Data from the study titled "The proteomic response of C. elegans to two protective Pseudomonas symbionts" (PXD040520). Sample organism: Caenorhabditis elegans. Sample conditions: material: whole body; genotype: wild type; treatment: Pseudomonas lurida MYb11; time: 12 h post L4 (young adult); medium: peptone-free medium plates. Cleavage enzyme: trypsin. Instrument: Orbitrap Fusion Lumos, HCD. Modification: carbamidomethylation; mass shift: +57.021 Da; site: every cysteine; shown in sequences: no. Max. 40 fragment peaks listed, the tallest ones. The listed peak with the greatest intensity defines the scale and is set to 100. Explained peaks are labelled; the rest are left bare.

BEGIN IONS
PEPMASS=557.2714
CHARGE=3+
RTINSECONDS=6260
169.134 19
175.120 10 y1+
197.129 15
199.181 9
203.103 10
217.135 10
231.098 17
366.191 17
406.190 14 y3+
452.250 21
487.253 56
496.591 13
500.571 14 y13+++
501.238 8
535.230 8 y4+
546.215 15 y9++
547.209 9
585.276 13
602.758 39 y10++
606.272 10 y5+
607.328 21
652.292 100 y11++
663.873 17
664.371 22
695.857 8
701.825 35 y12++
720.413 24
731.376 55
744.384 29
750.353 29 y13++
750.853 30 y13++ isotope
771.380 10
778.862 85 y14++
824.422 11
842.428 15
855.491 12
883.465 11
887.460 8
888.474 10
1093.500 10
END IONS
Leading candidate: LGPVVIYGQDAECAR and a sodium ion in place of a proton (+21.982 Da), position not fixed by the fragments [90%]
Protein: Large ribosomal subunit protein uL4 (rpl-4, O02056); Protein positions: 204-218; Organism: Caenorhabditis elegans; Precursor neutral mass: 1668.792 Da